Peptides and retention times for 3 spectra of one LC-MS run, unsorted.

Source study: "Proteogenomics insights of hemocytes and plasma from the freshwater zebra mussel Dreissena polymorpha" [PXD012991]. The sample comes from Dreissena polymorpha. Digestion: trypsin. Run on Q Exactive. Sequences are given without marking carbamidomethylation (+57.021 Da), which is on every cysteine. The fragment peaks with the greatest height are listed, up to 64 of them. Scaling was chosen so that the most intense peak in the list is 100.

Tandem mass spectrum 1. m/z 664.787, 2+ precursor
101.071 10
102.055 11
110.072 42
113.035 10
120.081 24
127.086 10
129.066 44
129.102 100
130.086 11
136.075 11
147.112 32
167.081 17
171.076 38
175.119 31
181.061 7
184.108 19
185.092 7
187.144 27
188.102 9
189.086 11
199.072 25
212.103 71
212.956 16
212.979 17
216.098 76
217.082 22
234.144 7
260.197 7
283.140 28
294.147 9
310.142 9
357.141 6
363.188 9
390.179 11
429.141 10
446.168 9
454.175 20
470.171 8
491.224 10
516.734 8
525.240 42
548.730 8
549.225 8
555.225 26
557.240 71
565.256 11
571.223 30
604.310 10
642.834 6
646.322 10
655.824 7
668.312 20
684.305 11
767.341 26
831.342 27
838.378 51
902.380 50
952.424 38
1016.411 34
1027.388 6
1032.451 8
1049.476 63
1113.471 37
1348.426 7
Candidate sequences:
1. TNPNAM(+31.99)LTCM(+15.99)K (90%)
Fragment matches: y1 = 147.112, y2 = 294.147, y3 = 454.175, y4 = 555.225, y5 = 668.312, y6 = 831.342, y7 = 902.380, y8 = 1016.411, y9 = 1113.471, y9^2+ = 557.240, b2 = 216.098, y1-18 = 129.102, y1-17 = 130.086, y3-64 = 390.179, y4-64 = 491.224, y5-64 = 604.310, y6-64 = 767.341, y7-64 = 838.378, y8-64 = 952.424, y9-64 = 1049.476, y9-64^2+ = 525.240, y9-17^2+ = 548.730, b2-17 = 199.072, a2 = 188.102, internal PNA = 283.140, internal PNAM(+31.99) = 446.168
Recorded at 24.8 min

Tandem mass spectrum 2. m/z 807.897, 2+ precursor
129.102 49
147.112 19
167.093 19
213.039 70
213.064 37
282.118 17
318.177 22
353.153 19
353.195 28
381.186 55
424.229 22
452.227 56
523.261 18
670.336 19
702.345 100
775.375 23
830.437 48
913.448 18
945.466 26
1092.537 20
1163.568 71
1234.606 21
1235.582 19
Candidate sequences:
1. VSGHAAFDKPATN(+0.98)GNK (90%)
Fragment matches: y1 = 147.112, y3 = 318.177, y7 = 702.345, y8 = 830.437, y9 = 945.466, y10 = 1092.537, y11 = 1163.568, y12 = 1234.606, b4 = 381.186, b5 = 452.227, b6 = 523.261, b7 = 670.336, b9 = 913.448, y1-18 = 129.102, a4 = 353.195, a5 = 424.229, internal SGH = 282.118
Recorded at 16.6 min

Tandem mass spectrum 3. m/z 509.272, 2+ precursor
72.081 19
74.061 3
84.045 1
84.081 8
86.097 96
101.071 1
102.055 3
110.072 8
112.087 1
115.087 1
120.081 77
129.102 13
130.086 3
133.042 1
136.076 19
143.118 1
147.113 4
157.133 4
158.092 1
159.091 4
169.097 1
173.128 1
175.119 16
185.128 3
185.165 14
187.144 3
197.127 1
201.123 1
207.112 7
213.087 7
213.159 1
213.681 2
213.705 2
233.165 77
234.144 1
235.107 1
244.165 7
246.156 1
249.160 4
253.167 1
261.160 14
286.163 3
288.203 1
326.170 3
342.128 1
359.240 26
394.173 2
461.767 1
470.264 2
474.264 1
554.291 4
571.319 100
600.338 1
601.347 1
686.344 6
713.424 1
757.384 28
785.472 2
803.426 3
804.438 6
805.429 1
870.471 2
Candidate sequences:
1. FIADPDIAR (99%)
Fragment matches: y1 = 175.119, y2 = 246.156, y3 = 359.240, y4 = 474.264, y5 = 571.319, y5^2+ = 286.163, y6 = 686.344, y7 = 757.384, y8 = 870.471, b2 = 261.160, y1-17 = 158.092, y5-17 = 554.291, a2 = 233.165, internal IA-28 = 157.133, internal IA = 185.128, internal DP = 213.087, internal PDI = 326.170, immonium L/I = 86.097, immonium R-17 = 112.087, immonium F = 120.081
Recorded at 48.4 min